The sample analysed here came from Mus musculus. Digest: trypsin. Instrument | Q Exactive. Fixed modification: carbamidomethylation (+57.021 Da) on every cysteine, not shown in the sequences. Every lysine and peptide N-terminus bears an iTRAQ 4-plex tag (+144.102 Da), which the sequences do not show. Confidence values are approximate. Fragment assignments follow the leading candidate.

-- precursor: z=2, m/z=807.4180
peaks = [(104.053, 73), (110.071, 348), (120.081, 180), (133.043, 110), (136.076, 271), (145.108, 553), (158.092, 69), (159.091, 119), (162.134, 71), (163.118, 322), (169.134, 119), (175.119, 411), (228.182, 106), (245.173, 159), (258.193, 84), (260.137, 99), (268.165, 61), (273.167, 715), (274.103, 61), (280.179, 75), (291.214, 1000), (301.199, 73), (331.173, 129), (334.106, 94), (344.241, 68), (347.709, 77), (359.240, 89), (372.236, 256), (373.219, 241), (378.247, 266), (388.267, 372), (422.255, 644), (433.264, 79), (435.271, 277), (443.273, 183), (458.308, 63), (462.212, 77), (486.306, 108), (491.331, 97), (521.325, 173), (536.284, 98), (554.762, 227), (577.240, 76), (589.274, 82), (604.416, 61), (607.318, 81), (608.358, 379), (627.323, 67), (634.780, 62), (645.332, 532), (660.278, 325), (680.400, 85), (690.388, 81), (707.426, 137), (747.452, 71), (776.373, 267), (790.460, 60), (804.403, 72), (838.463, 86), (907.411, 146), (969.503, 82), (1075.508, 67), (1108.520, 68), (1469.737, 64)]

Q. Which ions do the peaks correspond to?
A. Imm-M 104.053, cleaved tag 145.108, a1 245.173, b1 273.167, int. ASD 274.103, y1 291.214, int. SDM 334.106, a2 344.241, b2 372.236, y2 422.255, b3 443.273, y3 521.325, y4 608.358, b5-H2O 627.323, b5 645.332, y5 707.426, b6 776.373, y6 838.463, b7 907.411, y7 969.503, b9-H2O 1075.508

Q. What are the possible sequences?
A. QVASDMMVSVMK
Match probability: 0.99

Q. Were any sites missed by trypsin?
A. No, none.